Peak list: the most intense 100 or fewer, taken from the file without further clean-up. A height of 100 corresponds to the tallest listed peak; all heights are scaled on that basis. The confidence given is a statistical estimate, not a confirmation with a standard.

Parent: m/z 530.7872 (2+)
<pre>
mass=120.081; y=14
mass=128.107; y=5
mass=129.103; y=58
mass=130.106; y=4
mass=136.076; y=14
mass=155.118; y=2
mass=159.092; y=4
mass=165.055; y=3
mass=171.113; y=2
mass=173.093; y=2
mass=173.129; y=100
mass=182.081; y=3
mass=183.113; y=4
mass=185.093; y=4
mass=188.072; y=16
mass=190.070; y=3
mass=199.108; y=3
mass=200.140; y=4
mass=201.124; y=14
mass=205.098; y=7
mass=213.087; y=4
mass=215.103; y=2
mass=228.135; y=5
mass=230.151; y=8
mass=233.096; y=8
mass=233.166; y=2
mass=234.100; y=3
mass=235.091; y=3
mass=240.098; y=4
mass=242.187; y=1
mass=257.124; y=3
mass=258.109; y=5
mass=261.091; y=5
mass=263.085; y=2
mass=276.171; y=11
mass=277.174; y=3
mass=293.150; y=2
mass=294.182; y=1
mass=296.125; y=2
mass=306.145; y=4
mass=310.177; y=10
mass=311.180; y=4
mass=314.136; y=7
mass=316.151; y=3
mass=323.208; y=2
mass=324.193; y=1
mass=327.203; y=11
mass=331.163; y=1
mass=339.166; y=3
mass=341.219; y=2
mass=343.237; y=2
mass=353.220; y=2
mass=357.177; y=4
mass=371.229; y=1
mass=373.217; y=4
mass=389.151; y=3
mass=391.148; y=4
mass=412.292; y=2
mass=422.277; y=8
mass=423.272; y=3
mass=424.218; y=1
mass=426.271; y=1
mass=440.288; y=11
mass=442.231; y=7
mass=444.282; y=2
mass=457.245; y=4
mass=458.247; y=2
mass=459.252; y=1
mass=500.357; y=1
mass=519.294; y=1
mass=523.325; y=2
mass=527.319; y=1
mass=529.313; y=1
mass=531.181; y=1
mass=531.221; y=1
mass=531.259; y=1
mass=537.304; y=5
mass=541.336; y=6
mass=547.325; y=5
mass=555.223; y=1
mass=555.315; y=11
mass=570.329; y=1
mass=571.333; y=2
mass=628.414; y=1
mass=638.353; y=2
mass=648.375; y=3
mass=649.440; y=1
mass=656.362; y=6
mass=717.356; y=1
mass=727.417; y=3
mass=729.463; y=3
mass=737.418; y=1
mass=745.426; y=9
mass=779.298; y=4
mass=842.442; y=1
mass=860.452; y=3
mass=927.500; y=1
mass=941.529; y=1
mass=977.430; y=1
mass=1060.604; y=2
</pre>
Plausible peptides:
* TVDPTKLTW | 0.99
Elemental formula: C49H77N11O15
Theoretical neutral mass: 1059.5601 Da
Mass error: -0.2 ppm
Explained intensity: 40%
Backbone bonds with an ion: 6 of 8
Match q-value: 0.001
From protein: Protein FAM177A1 (FAM177A1, Q8N128)
Residues: 87-95
Annotated peaks: 205.098 is y1, 306.145 is y2, 547.325 is y4, 648.375 is y5, 745.426 is y6, 373.217 is y6²⁺, 860.452 is y7, 201.124 is b2, 316.151 is b3, 529.313 is y4-H2O, 727.417 is y6-H2O, 842.442 is y7-H2O, 183.113 is b2-H2O, 737.418 is b7-H2O, 173.129 is a2, 296.125 is internal DPT-H2O, 314.136 is internal DPT, 327.203 is internal PTK, 343.237 is internal TKL, 440.288 is internal PTKL, 442.231 is internal DPTK, 444.282 is internal TKLT, 541.336 is internal PTKLT, 159.092 is immonium W

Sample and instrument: The sample originates from Homo sapiens. Sample details: material: lung tumor tissue; clinical group: non-small cell lung carcinoma; extract: MHC class I immunoprecipitation (W6/32), eluted peptides. The peptides were not produced by a protease digestion step. The mass spectrometer was orbitrap.